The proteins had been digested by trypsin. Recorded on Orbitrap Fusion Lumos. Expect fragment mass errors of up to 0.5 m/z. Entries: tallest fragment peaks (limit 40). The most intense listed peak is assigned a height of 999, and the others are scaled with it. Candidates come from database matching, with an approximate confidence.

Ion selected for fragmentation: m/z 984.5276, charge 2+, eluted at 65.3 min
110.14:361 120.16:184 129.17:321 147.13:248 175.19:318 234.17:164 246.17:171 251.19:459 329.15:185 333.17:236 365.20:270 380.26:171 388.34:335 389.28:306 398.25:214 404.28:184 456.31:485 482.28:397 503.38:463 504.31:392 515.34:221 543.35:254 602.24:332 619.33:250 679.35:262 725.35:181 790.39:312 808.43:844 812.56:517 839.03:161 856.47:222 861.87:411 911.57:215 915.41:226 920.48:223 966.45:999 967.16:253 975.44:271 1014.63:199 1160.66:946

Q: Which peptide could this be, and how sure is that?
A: KAFGQFEPPALYHHVVK
Estimated confidence: very strong

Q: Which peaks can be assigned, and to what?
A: y8+ at 966.45; y10+ at 1160.66; b7+ at 808.43; b14++ at 812.56; b15++ at 861.87; y4+ at 482.28; imm. H at 110.14; y1-H2O+ at 129.17; b7-H2O+ at 790.39; precursor-H2O++ at 975.44; b6+ at 679.35; y5+ at 619.33; y1+ at 147.13; y16++ at 920.48; b5-NH3+ at 515.34; b16++ or y16-H2O++ at 911.57; b3-H2O+ at 329.15; b4+ at 404.28; imm. F at 120.16; y2+ at 246.17

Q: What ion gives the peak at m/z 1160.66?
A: It is y10+ at m/z 1160.66: the last 10 residues (PPALYHHVVK), charge 1+.